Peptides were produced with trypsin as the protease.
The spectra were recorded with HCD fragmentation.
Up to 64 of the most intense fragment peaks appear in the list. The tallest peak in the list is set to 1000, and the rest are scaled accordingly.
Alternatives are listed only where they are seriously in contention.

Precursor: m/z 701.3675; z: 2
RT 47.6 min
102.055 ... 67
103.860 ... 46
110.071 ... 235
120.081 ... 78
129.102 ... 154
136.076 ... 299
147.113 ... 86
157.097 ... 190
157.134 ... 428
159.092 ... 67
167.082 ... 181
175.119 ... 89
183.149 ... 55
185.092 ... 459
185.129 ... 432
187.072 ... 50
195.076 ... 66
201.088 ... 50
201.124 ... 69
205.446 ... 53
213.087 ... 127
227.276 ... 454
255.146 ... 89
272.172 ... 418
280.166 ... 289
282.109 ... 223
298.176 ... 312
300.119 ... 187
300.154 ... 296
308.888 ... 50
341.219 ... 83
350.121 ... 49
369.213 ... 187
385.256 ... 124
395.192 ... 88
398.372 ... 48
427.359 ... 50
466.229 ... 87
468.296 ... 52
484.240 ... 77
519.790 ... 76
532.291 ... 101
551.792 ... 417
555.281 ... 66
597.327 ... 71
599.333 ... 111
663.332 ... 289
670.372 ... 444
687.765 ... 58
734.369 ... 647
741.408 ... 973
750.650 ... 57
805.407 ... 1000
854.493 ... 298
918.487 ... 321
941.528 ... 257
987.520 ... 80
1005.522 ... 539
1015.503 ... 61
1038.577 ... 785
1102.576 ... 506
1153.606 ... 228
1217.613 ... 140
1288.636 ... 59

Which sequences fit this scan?
IADPSLAAMM[Oxidation]LPR (probable, 90%) / IADPSLAAM[Oxidation]MLPR (unlikely, 10%)

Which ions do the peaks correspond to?
ion	m/z
y1 +R	175.119
y2 +P	272.172
y3 +L	385.256
y4 +M[Oxidation]	532.291
y5 +M	663.332
y6 +A	734.369
y7 +A	805.407
y8 +L	918.487
y9 +S	1005.522
y10 +P	1102.576
y10^2+	551.792
y11 +D	1217.613
y12 +A	1288.636
b2 +IA	185.129
b3 +D	300.154
b5 +PS	484.240
b6 +L	597.327
y2-NH3	255.146
y4-CH4SO	468.296
y5-CH4SO	599.333
y6-CH4SO	670.372
y7-CH4SO	741.408
y8-CH4SO	854.493
y9-CH4SO	941.528
y9-H2O	987.520
y10-CH4SO	1038.577
y10-CH4SO^2+	519.790
y11-CH4SO	1153.606
b5-H2O	466.229
a2	157.134
internal PS-CO	157.097
internal PS-H2O	167.082
internal PS	185.092
internal AD	187.072
internal SL	201.124
internal DP	213.087
internal PSL-H2O	280.166
internal DPS-H2O	282.109
internal PSL	298.176
internal DPS	300.119
internal AMM[Oxidation]	350.121
internal PSLA	369.213

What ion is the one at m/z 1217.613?
For m/z 1217.613, the assignment is y11: the last 11 residues (DPSLAAMMLPR), charge 1+.

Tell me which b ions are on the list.
b2, b3, b5 and b6.